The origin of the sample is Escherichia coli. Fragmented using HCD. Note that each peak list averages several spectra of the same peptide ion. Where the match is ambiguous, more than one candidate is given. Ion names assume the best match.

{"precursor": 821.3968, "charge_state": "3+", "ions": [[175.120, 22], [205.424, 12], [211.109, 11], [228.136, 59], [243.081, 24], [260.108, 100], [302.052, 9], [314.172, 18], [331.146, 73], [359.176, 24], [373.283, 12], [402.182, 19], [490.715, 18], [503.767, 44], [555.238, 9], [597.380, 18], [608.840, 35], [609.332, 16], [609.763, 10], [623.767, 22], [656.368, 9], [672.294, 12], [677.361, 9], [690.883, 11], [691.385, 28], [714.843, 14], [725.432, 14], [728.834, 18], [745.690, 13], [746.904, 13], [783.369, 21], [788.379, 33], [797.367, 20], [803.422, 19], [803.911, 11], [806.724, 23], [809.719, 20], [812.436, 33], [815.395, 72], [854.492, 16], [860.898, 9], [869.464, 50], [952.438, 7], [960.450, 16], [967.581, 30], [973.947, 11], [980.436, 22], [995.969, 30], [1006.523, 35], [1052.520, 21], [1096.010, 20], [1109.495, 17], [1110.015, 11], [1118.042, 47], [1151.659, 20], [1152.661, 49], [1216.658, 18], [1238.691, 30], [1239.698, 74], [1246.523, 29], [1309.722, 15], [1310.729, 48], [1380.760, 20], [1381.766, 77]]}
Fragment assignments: 175.120: y1; 812.436: y8; 869.464: y9; 1006.523: y10; 503.767: y10^2; 1216.658: y12; 608.840: y12^2; 677.361: y13^2; 860.898: y16^2; 960.450: y18^2; 995.969: y19^2; 1052.520: y20^2; 1118.042: y21^2; 745.690: y21^3; 228.136: b2; 359.176: b3; 980.436: b9; 1109.495: b10; 1246.523: b11; 623.767: b11^2; 672.294: b12^2; 728.834: b13^2; 797.367: b14^2; 211.109: b2-NH3; 788.379: b14-H2O^2; 952.438: a9; 815.395: precursor-H2O^3; 260.108: internal-QM; 609.332: y12^2+i
Sequence: VQMLAQAAEEHPLHGGTGIAHTR with a potassium ion in place of a proton (+37.956 Da) (unlocalised)
Chance of being right: 0.99
Also possible: none found
Species: Escherichia coli